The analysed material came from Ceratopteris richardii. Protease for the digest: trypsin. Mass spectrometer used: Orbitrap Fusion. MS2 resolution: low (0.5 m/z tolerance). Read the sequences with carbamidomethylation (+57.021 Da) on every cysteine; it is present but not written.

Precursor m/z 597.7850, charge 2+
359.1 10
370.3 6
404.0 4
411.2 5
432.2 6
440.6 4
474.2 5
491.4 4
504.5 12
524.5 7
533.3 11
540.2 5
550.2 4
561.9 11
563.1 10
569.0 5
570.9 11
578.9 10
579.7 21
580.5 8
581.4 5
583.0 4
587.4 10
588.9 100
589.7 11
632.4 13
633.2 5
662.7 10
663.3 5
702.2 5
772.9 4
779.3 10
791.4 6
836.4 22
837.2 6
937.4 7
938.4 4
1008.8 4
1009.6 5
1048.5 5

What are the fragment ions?
y4 = 533.3 | y5 = 632.4 | y6 = 779.3 | y7 = 836.4 | y8 = 937.4 | b4 = 359.1 | b8 = 791.4 | b10 = 1048.5 | p-H2O^2 = 588.9 | y5 iso1 = 633.2 | y7 iso1 = 837.2 | y8 iso1 = 938.4

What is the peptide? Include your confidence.
GEATGFVEEQK [almost certain]

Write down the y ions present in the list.
y4, y5, y6, y7 and y8.

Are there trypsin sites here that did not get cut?
None.

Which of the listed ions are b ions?
b4, b8 and b10.